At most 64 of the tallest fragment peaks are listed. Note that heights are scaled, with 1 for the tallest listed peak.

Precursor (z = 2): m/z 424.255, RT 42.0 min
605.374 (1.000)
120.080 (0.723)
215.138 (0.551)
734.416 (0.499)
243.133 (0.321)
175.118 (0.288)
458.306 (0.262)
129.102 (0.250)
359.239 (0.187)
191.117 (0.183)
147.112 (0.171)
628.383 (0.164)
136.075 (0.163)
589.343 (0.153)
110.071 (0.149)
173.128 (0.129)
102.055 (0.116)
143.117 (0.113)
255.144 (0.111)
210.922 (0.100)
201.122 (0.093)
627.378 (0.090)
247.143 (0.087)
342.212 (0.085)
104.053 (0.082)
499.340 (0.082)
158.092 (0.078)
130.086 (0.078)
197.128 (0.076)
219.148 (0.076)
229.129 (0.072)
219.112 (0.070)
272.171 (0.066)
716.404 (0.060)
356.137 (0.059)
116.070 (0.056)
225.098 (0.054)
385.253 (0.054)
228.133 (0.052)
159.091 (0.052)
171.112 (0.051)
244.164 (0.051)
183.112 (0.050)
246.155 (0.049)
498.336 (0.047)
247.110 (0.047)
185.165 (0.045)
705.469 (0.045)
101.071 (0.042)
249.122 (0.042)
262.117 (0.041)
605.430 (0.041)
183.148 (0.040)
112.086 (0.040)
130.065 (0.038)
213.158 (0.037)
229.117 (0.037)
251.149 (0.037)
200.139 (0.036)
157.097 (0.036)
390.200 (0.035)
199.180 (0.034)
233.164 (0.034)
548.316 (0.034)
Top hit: IEFVIAR
Confidence: 99%
Runners-up: -
Modifications: none | Monoisotopic mass: 846.4963 Da | Intensity explained: 57% | Source protein: ADAM10 endopeptidase (LOC116308772, A0A6P8J5X0) | Protein positions: 269-275 | Measured neutral mass: 846.495 Da
Fragment ions: 102.055 (imm E), 112.086 (imm R-17), 120.080 (imm F), 158.092 (y1-17), 175.118 (y1), 185.165 (int(VI-28)), 213.158 (int(VI)), 215.138 (a2), 219.148 (int(FV-28)), 229.129 (y2-17), 243.133 (b2), 246.155 (y2), 247.143 (int(FV)), 342.212 (y3-17), 359.239 (y3), 390.200 (b3), 458.306 (y4), 605.374 (y5), 716.404 (y6-18), 734.416 (y6)

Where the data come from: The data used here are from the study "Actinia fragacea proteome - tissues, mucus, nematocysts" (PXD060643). The sample was obtained from Actinia fragacea. Recorded for this sample: extract: SDT buffer protein extract, trypsin digest. Digestion of the proteins employed trypsin. Instrument and fragmentation method: Q Exactive HF, HCD.